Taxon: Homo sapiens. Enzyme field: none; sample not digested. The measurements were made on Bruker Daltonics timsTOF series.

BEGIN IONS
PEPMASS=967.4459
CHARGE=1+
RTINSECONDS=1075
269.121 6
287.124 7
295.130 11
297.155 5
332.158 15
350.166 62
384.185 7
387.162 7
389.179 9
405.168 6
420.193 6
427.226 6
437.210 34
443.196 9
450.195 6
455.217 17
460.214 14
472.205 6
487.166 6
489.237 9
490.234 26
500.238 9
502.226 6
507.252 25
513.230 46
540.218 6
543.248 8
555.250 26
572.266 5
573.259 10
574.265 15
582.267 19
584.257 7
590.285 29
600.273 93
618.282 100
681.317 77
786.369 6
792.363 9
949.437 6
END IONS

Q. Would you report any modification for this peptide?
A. No, none to report.

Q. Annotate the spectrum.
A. 618.282 b6; 600.273 b6-H2O; 681.317 y6; 350.166 y3; 513.230 y4; 437.210 b5-H2O; 590.285 a6; 455.217 b5; 332.158 y3-H2O; 460.214 internal QPAY; 500.238 internal PAYPA; 584.257 y5; 384.185 b4; 786.369 b8; 427.226 a5; 949.437 precursor-H2O; 297.155 internal QPA

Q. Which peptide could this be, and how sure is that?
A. {"GTQPAYPAY": 0.99}